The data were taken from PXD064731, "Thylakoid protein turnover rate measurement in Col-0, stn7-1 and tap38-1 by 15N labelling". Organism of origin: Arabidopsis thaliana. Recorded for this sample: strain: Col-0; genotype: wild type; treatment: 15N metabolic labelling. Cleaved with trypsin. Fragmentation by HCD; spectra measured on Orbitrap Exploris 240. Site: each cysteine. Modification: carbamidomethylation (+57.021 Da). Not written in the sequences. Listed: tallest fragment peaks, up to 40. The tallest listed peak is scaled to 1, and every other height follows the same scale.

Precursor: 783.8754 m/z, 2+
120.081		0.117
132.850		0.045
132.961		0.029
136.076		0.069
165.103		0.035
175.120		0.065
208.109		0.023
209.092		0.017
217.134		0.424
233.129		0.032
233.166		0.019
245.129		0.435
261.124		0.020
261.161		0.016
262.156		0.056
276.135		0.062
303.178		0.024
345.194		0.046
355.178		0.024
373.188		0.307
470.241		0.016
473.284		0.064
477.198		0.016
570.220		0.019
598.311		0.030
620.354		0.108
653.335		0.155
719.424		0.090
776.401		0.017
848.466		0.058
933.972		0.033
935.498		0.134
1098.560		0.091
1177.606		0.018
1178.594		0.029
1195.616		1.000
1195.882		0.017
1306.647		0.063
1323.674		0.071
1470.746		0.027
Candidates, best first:
#1 MDDPLIQLSEDYK (prob. 60%)
Assigned peaks: imm. Y = 136.08